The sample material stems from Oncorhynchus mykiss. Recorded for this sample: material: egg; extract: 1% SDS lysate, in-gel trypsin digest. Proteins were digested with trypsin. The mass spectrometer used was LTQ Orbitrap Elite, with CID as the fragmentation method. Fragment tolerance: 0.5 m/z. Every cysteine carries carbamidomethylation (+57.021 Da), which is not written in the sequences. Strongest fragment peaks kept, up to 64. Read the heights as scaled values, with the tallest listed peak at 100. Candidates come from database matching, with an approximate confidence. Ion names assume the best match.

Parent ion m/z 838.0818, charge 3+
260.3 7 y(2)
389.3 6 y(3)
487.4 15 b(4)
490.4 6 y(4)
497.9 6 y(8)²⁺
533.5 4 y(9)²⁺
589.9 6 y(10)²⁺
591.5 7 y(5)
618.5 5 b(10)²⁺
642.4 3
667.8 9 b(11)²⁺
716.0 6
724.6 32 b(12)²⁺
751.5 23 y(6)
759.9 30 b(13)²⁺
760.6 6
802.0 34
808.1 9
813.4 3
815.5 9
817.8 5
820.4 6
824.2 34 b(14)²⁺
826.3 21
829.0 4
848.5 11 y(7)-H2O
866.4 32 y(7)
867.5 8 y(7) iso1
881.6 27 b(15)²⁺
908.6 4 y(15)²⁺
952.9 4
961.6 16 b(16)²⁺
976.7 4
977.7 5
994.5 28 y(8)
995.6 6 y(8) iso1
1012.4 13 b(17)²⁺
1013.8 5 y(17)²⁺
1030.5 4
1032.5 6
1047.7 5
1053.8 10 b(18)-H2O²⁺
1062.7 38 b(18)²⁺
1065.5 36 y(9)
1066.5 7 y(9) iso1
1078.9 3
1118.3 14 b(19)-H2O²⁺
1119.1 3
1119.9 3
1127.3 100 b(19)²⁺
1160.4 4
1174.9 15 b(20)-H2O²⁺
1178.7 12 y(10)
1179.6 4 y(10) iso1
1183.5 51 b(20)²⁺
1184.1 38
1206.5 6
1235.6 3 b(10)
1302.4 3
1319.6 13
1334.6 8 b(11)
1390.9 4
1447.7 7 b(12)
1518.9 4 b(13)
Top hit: KINMPLSCYQVLAQDCTTELK (high)
Modified residues: only the fixed ones
Chemical formula: C107H178N28O35S3
Mass error: +2.6 ppm
Share of listed intensity explained: 75%
Bonds covered: 13 of 20
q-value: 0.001
Order not shown by the fragments: K1-M4, P5-L6, S7-Q10